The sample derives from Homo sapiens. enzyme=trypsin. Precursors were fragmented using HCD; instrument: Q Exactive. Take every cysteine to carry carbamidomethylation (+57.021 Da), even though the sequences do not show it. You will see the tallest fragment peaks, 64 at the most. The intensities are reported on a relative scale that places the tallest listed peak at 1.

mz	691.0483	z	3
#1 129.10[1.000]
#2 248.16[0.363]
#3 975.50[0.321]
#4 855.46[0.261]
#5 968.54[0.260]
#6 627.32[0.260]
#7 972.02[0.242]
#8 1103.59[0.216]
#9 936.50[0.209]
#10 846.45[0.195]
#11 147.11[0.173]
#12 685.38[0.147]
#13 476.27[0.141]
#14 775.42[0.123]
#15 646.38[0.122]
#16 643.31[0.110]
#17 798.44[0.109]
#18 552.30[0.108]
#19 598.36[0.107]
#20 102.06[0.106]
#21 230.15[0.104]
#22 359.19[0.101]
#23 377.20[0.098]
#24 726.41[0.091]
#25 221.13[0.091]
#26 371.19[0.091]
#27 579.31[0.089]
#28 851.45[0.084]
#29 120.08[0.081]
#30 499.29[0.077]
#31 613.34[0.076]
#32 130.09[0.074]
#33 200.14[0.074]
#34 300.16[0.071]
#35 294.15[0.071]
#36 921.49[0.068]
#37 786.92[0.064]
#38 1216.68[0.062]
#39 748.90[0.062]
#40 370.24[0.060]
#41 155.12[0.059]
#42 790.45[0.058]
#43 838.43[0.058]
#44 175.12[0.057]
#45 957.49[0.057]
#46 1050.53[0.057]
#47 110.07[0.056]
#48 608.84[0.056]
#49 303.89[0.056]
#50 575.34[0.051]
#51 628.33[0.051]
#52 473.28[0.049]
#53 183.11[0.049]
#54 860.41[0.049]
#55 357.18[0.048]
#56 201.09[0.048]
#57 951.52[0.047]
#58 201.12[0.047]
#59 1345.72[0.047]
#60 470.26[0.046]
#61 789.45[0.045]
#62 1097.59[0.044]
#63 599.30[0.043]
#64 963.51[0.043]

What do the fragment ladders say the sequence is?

The precursor ion (m/z 691.0483, charge 3+) has a neutral mass of 2070.123 Da.

y ions: C-terminus first, starting mass water plus a proton (19.018):
y1 147.11: +128.09 = K
y2 248.16: +101.05 = T
y3 377.20: +129.04 = E
y4 476.27: +99.07 = V
y5 575.34: +99.07 = V
y6 646.38: +71.04 = A
y7 775.42: +129.04 = E
y8 846.45: +71.03 = A
y9 975.50: +129.05 = E
y10 1103.59: +128.09 = K
y11 1216.68: +113.09 = L/I
y12 1345.72: +129.04 = E
How far from the last y ion to MH+? 725.41 = a gap (residues unknown)

b series, reading in from the N-terminus, initial value a proton (1.007):
b2 200.14: +199.13 = a gap that fits A + K (order open)
b4 370.24: +170.10 = a gap that fits A + V, or G + L/I (order open)
b5 499.29: +129.05 = E
b6 598.36: +99.07 = V
b7 726.41: +128.05 = Q
b8 855.46: +129.05 = E
b9 968.54: +113.08 = L/I

Together the steps give (199.13 Da)(170.10 Da)EVQELKEAEAVVETK, with each open stretch written as its mass. Any L could be I.

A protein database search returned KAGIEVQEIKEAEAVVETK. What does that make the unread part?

The gap of 199.13 is KA, calculated 199.132.
The gap of 170.10 is GI, calculated 170.106.
The whole peptide comes to 2070.121 Da, against 2070.123 measured.

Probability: 99%
Explained peaks: 102.06 -> immonium E; 120.08 -> b3-18^2; 129.10 -> y1-18; 130.09 -> y1-17; 147.11 -> y1; 183.11 -> b2-17; 200.14 -> b2; 201.09 -> EA internal; 230.15 -> y2-18; 248.16 -> y2; 300.16 -> GIE internal; 357.18 -> EVQ internal; 359.19 -> y3-18; 370.24 -> b4; 371.19 -> QEI internal; 377.20 -> y3; 470.26 -> IEVQ internal; 476.27 -> y4; 499.29 -> b5; 552.30 -> y10^2; 575.34 -> y5; 598.36 -> b6; 608.84 -> y11^2; 613.34 -> b11^2; 646.38 -> y6; 685.38 -> p-17^3; 726.41 -> b7; 748.90 -> b14^2; 775.42 -> y7; 786.92 -> y14^2; 798.44 -> b15^2; 838.43 -> b8-17; 846.45 -> y8; 851.45 -> y15^2; 855.46 -> b8; 936.50 -> y17^2; 951.52 -> b9-17; 957.49 -> y9-18; 963.51 -> y18-17^2; 968.54 -> b9; 972.02 -> y18^2; 975.50 -> y9; 1103.59 -> y10; 1216.68 -> y11; 1345.72 -> y12